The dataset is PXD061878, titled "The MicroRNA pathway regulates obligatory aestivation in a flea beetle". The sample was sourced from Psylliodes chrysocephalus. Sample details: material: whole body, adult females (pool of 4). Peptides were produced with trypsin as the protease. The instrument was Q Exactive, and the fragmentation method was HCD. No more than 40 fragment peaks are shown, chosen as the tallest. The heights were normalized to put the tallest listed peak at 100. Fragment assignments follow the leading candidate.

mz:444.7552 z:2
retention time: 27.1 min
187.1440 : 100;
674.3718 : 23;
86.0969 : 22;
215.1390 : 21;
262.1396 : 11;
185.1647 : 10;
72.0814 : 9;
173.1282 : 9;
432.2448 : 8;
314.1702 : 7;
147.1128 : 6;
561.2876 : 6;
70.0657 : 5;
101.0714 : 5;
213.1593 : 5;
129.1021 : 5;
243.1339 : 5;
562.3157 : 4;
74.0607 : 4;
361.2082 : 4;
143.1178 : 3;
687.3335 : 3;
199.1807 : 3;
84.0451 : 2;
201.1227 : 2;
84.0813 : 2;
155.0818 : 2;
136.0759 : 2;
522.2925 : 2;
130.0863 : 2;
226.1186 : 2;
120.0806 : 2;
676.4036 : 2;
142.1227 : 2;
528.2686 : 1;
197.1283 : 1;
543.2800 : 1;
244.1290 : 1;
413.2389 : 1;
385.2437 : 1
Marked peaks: 147.11 = y(1) +K, 262.14 = y(2) +D, 361.21 = y(3) +V, 432.24 = y(4) +A, 561.29 = y(5) +E, 674.37 = y(6) +L, 215.14 = b(2) +TI, 129.10 = y(1)-H2O, 130.09 = y(1)-NH3, 244.13 = y(2)-H2O, 543.28 = y(5)-H2O, 197.13 = b(2)-H2O, 74.06 = a(1), 187.14 = a(2), 243.13 = int. LE, 314.17 = int. LEA, 413.24 = int. LEAV, 72.08 = imm V, 84.05 = imm E-H2O, 84.08 = imm K-NH3, 86.10 = imm L/I
Best match: TILEAVDK
Chance of being right: 0.99
Modifications: none | Calculated monoisotopic mass: 887.4964 Da | Precursor error: -0.6 ppm | Share of listed intensity explained: 79% | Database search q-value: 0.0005 | Protein match: GH18 domain-containing protein (PSYICH_LOCUS14918, A0A9P0D5I4) | Protein's organism: Psylliodes chrysocephalus